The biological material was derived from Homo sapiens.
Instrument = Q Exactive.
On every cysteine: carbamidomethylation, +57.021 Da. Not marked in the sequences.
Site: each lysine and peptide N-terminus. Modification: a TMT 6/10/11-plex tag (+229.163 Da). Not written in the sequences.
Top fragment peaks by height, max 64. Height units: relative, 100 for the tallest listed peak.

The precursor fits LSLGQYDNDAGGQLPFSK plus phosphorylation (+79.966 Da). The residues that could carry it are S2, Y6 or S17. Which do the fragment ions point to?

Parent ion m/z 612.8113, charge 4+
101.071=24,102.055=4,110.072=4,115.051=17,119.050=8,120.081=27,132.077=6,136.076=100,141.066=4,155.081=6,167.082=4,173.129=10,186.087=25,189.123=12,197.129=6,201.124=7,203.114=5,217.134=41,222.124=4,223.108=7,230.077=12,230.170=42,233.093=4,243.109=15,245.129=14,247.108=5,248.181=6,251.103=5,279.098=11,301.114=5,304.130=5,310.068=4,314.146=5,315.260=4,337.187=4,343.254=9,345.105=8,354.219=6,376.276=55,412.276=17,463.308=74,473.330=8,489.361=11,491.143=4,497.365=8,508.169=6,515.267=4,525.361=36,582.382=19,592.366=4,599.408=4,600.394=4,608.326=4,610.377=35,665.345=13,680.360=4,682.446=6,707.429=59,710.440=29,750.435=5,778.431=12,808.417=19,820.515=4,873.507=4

The position is S2, as in LS[+79.9663]LGQYDNDAGGQLPFSK. Localization to S2 is in line with b4 at 680.360 and b5 at 808.417; localization to Y6 is not. Putting the modification on S2 matches y2 at 463.308, y3 at 610.377 and y4 at 707.429; putting it on S17 does not.

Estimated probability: 99%
Marked peaks:
y1 +K 376.276
y2 +S 463.308
y3 +F 610.377
y4 +P 707.429
y4(2+) 354.219
y5 +L 820.515
b1 +L 343.254
b4 +S[+79.9663]LG 680.360
b5 +Q 808.417
y3-18 592.366
b2-98 412.276
b3-98 525.361
b4-98 582.382
b5-98 710.440
b6-98 873.507
a1 315.260
int(GG) 115.051
int(GQ) 186.087
int(PF-28) 217.134
int(DN) 230.077
int(GGQ) 243.109
int(PF) 245.129
int(YD-28) 251.103
int(YD) 279.098
int(NDA) 301.114
int(AGGQ) 314.146
int(DND) 345.105
int(YDND) 508.169
Imm-Q 101.071
Imm-F 120.081
Imm-Y 136.076
intact tag 230.170